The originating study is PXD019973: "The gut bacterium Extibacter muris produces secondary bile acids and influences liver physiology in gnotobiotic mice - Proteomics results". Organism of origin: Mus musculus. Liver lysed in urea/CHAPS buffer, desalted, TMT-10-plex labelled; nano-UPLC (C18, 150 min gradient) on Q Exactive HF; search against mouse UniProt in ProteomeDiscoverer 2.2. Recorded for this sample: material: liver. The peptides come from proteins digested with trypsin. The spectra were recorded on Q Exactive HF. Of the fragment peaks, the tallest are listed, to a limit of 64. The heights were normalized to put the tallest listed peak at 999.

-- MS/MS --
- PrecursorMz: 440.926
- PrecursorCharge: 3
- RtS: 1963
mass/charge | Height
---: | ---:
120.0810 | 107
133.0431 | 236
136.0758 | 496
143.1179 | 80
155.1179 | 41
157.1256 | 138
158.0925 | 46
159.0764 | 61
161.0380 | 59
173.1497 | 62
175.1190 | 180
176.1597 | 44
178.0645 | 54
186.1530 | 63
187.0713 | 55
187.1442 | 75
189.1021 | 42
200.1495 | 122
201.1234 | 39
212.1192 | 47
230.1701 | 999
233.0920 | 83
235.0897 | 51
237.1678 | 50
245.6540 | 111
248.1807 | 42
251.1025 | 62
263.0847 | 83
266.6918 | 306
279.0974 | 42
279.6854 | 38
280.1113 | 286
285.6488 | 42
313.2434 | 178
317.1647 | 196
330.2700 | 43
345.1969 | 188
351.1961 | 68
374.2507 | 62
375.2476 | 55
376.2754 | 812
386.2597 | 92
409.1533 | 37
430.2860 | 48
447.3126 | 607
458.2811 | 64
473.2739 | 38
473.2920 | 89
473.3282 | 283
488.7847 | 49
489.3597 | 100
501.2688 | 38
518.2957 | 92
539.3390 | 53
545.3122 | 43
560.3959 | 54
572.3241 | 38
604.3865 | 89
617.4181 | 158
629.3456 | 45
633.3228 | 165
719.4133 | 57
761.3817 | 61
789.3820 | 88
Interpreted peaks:
- a1, 133.0431
- whole tag, 230.1701
- b3++, 317.1647
- y1, 376.2754
- y2-NH3, 430.2860
- y2, 447.3126
- b2-NH3, 501.2688
- b2, 518.2957
- y3, 560.3959
- y4, 617.4181
- b3, 633.3228
- b5, 761.3817
Candidates:
- C[Carbamidomethyl]K[TMT6plex]DAGLAK[TMT6plex] - 90%
Chemical formula: C51[13C]8H103N13[15N]2O16S
Share of listed intensity explained: 42%
Neutral mass: 1319.756 Da